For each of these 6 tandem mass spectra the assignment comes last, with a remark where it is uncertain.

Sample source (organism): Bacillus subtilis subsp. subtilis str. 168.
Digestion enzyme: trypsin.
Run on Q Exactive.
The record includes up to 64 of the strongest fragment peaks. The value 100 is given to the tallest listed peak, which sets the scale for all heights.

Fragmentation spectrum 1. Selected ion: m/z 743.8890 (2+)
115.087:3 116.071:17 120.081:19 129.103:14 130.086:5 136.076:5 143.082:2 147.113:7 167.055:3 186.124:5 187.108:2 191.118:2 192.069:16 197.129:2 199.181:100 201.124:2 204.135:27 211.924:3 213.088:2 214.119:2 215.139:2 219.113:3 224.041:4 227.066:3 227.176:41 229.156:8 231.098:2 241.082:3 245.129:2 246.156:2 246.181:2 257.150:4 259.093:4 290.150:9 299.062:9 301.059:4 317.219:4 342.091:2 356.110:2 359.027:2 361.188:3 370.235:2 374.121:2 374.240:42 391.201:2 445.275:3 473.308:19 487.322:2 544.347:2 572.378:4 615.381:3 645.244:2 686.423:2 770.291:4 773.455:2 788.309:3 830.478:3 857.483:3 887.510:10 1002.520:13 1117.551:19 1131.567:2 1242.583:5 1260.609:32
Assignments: y1+ +K 147.113 | y2+ +G 204.135 | y3+ +L 317.219 | y4+ +G 374.240 | y5+ +V 473.308 | y6+ +V 572.378 | y7+ +N 686.423 | y8+ +S 773.455 | y9+ +G 830.478 | y11+ +DG 1002.520 | y12+ +D 1117.551 | y13+ +E[+14.0157] 1260.609 | b2+ +II 227.176 | b3+ +E[+14.0157] 370.235 | y1-H2O+ 129.103 | y1-NH3+ 130.086 | y2-H2O+ 186.124 | y2-NH3+ 187.108 | a2+ 199.181 | internal NV 214.119 | internal IE[+14.0157]-CO 229.156 | internal E[+14.0157]D-CO 231.098 | internal E[+14.0157]D-H2O 241.082 | internal IE[+14.0157] 257.150 | internal E[+14.0157]D 259.093 | internal E[+14.0157]DD-H2O 356.110 | internal E[+14.0157]DD 374.121
Peptide candidates:
1. IIE[+14.0157]DDGGSNVVGLGK | good, 90%
Share of listed intensity explained: 70%
Bonds covered: 12 of 14
Source protein: Transcription elongation factor GreA (greA, P80240)
Residues: 77-91

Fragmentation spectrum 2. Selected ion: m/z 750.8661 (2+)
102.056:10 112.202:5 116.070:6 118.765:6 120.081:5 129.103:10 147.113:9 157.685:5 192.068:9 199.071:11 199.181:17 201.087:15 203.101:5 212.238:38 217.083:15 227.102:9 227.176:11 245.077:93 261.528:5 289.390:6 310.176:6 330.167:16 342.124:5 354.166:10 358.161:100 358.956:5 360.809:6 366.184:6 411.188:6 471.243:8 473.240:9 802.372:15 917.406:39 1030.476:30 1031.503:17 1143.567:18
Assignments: none made
Peptide candidates: no peptide assigned

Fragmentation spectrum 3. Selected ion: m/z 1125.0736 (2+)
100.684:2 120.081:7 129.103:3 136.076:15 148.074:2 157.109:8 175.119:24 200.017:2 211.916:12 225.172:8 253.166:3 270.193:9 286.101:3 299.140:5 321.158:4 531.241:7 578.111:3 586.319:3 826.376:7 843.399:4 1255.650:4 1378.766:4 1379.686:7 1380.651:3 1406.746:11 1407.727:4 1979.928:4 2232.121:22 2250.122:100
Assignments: y1+ +R 175.119 | y7+ 843.399 | b2+ +RL 270.193 | b11+ 1406.746 | y1-H2O+ 157.109 | y2-NH3+ 321.158 | y7-NH3+ 826.376 | b2-NH3+ 253.166 | imm. F 120.081 | imm. Y 136.076
Peptide candidates:
1. RLPFVQEFE[+14.0157]FVPTSGYYR | speculative, 20%
2. RLPFVQE[+14.0157]FEFVPTSGYYR | speculative, 15%
3. something unlisted | fair, 65%
The peaks do not settle the modification site.

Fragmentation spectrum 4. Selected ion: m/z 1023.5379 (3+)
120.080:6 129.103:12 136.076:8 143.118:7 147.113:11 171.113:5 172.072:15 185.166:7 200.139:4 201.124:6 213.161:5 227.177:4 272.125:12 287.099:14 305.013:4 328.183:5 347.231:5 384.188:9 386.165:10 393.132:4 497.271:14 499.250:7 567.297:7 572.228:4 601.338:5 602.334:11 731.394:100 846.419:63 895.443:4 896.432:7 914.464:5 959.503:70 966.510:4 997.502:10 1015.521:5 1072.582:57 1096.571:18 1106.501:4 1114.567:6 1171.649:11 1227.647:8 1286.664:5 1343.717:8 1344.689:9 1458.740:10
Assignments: y1+ +K 147.113 | y3+ +TV 347.231 | y7+ 731.394 | y8+ +D 846.419 | y9+ +I 959.503 | y10+ +I 1072.582 | y11+ +V 1171.649 | y12+ +D 1286.664 | y13+ +G 1343.717 | b10+ 914.464 | b11+ +T 1015.521 | b12+ +V 1114.567 | b13+ +I 1227.647 | y1-H2O+ 129.103 | b5-H2O+ 384.188 | b6-H2O+ 497.271 | b10-H2O+ 896.432 | b11-H2O+ 997.502 | b12-H2O+ 1096.571 | internal GI-CO 143.118 | internal GI 171.113 | internal NG 172.072 | internal VI-CO 185.166 | internal VT 201.124 | internal VI 213.161 | internal II 227.177 | internal N[+0.9840]GV 272.125 | internal NGD 287.099 | internal IVD 328.183 | internal NGDV 386.165
Peptide candidates:
1. AATGTIQN[+0.9840]GVTVIVDGINGDVIIDPSAETVK | fair, 80%
2. AATGTIQ[+0.9840]NGVTVIVDGINGDVIIDPSAETVK | speculative, 10%
The peaks do not settle the modification site.
Source protein: Phosphoenolpyruvate-protein phosphotransferase (ptsI, P08838)
Residues: 207-237

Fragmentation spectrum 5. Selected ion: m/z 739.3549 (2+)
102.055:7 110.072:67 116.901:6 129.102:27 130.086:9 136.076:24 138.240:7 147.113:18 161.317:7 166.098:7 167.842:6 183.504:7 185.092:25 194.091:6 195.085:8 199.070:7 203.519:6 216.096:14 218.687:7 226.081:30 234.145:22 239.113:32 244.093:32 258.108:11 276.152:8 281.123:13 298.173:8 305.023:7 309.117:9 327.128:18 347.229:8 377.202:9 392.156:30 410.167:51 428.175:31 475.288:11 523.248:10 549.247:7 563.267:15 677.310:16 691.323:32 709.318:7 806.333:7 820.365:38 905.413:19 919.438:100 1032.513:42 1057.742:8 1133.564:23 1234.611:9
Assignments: none made
Peptide candidates: no confident match

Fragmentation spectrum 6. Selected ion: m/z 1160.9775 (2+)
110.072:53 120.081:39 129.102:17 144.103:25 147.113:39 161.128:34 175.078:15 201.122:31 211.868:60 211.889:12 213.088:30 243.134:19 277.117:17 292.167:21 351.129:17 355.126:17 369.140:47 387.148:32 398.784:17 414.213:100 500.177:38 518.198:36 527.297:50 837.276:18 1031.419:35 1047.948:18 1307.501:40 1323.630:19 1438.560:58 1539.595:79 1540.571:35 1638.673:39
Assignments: none made
Peptide candidates: no peptide assigned